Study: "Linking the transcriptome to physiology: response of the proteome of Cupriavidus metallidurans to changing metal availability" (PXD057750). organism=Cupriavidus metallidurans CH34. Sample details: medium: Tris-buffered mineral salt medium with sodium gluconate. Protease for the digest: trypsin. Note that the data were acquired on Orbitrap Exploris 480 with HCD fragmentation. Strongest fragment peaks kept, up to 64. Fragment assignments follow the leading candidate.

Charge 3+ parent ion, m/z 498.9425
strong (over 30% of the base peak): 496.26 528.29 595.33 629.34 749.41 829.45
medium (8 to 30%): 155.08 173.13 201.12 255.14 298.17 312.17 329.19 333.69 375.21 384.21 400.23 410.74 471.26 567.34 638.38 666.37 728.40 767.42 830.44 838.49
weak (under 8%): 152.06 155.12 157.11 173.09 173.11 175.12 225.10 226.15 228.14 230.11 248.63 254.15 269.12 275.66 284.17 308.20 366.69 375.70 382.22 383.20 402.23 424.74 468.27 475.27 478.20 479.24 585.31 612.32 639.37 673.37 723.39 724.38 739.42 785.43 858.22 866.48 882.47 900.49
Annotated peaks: internal-PG 155.08, y(1)-H2O 157.11, internal-AT 173.09, internal-TV-CO 173.13, y(1) 175.12, internal-TV 201.12, b(2) 228.14, internal-TGA 230.11, b(5)++ 248.63, y(2)-NH3 255.14, internal-PGN 269.12, b(6)++ 298.17, y(3)-NH3 312.17, y(3) 329.19, b(7)++ 333.69, b(8)-H2O++ 375.21, b(8)-NH3++ 375.70, b(4) 382.22, y(4)-NH3 383.20, b(8)++ 384.21, y(4) 400.23, b(9)-H2O++ 424.74, a(5) 468.27, y(5) 471.26, b(10)-H2O++ 475.27, b(5)-NH3 479.24, b(5) 496.26, y(6) 528.29, a(6) 567.34, b(6) 595.33, y(7) 629.34, a(7) 638.38, b(7) 666.37, y(8) 728.40, a(8) 739.42, b(8)-H2O 749.41, b(8) 767.42, y(9) 829.45, a(9) 838.49, b(9) 866.48, y(10)-H2O 882.47, y(10) 900.49
Peptide call: RAPGNVATVTGAAGPR - secure, 99%
Chemical formula: C62H107N23O20
Precursor error: -0.4 ppm
Cleavages seen: 12 of 15
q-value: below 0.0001
Protein match: Anhydro-N-acetylmuramic acid kinase (anmK, Q1LRC5)
Species: Cupriavidus metallidurans
Stretches of unproven order: R1-A2, P3-G4, G14-P15